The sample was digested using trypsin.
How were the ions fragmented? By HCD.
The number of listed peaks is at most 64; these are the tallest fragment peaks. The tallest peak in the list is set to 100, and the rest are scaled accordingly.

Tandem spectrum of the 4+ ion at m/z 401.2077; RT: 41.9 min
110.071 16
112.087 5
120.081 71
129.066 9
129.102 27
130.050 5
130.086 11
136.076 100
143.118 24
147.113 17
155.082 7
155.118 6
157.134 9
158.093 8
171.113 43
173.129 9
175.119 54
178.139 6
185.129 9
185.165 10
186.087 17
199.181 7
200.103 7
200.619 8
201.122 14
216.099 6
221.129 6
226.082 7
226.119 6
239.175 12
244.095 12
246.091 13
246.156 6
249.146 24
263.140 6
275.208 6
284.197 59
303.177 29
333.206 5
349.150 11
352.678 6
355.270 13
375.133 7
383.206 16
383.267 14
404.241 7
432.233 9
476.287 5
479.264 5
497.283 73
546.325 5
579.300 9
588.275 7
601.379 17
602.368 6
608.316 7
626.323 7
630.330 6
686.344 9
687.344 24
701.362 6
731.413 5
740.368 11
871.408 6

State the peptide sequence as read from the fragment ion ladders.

The uncharged mass of the precursor at m/z 401.2077 (4+) is 1600.802 Da.

y ions: C-terminus first, starting mass water plus a proton (19.018):
y1 175.119: +156.101 = R
y2 246.156: +71.037 = A
y3 303.177: +57.021 = G
y5 497.283: +194.106 = perhaps P + P
y6 626.323: +129.040 = E
y7 740.368: +114.045 = N
y8 871.408: +131.040 = M
From the last y ion to the whole peptide (MH+): 730.40 = a gap, not read here

b series | from N-terminus | start H+ (1.007):
b2 171.113: +170.106 = a gap that could be A + V, or G + L/I
b3 284.197: +113.084 = L/I
b4 383.267: +99.070 = V
b5 546.325: +163.058 = Y
b7 731.413: +185.088 = a gap that could be A + N, or G + Q

Putting the steps together: (170.106 Da)LVY(185.088 Da)MNE(194.106 Da)GAR. This is not a full sequence. L stands for leucine or isoleucine, which have the same mass.

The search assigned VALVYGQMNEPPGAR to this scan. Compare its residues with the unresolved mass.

170.106 = VA (calculated 170.106)
185.088 = GQ (calculated 185.080)
194.106 = PP (calculated 194.106)
Calculated mass 1600.803 Da; observed 1600.802 Da.

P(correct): 99%
Fragment ions: 112.087 -> imm. R-NH3; 129.066 -> int. GA; 136.076 -> imm. Y; 143.118 -> a2; 155.082 -> int. PG; 157.134 -> int. AL-CO; 158.093 -> y1-NH3; 171.113 -> b2; 175.119 -> y1; 185.129 -> int. AL; 186.087 -> int. GQ; 200.619 -> y4(2+); 226.119 -> int. PGA; 246.091 -> int. MN; 246.156 -> y2; 249.146 -> y5(2+); 263.140 -> int. VY; 284.197 -> b3; 303.177 -> y3; 349.150 -> int. YGQ; 355.270 -> a4; 375.133 -> int. MNE; 383.206 -> y4-NH3; 383.267 -> b4; 497.283 -> y5; 546.325 -> b5; 608.316 -> y6-H2O; 626.323 -> y6; 731.413 -> b7; 740.368 -> y7; 871.408 -> y8